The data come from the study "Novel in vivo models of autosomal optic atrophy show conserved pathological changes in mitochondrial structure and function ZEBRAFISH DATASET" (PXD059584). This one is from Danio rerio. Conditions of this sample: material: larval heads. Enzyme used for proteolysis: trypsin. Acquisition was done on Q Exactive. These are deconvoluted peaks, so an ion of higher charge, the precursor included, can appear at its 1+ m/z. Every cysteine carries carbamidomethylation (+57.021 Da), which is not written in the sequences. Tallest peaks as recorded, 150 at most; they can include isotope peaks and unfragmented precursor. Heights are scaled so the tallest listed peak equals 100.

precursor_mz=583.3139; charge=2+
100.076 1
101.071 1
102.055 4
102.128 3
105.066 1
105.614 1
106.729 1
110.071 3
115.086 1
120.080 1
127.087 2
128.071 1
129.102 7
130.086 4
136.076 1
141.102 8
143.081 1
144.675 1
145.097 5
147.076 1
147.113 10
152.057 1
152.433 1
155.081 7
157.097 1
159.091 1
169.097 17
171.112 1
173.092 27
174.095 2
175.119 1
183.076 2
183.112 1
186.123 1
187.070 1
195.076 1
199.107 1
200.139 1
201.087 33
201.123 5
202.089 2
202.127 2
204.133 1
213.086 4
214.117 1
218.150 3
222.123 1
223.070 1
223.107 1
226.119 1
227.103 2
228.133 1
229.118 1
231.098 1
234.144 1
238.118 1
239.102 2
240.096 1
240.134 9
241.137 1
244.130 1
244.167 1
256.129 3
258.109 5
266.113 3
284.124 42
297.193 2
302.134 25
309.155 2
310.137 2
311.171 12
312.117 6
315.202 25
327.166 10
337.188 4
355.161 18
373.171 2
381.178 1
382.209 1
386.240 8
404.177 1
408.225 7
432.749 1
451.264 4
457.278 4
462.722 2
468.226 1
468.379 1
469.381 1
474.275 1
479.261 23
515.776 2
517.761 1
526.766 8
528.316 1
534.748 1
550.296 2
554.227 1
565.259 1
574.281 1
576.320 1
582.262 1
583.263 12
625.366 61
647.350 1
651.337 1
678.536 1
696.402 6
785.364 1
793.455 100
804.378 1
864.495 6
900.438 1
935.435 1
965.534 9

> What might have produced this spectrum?
AETAPAPAAAPAK
Confidence in the match: 99%

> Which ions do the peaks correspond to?
- 102.055: immonium E
- 115.086: int. AA-CO
- 129.102: y1-H2O
- 130.086: y1-NH3
- 141.102: int. AP-CO
- 143.081: int. AA
- 147.113: y1
- 169.097: int. AP
- 173.092: a2
- 174.095: a2 13C
- 183.076: b2-H2O
- 200.139: y2-H2O
- 201.087: b2
- 201.123: y2-NH3
- 202.089: b2 13C
- 202.127: y2-NH3 13C
- 213.086: int. ET-H2O
- 214.117: int. AAA
- 218.150: y2
- 231.098: int. ET
- 240.134: int. APA
- 241.137: int. APA 13C
- 284.124: b3-H2O
- 297.193: y3-H2O
- 302.134: b3
- 311.171: int. APAA
- 315.202: y3
- 337.188: int. APAP
- 355.161: b4-H2O
- 373.171: b4
- 386.240: y4
- 408.225: int. PAPAA
- 432.749: y10²⁺
- 457.278: y5
- 479.261: int. PAPAAA
- 528.316: y6
- 625.366: y7
- 696.402: y8
- 793.455: y9
- 864.495: y10
- 965.534: y11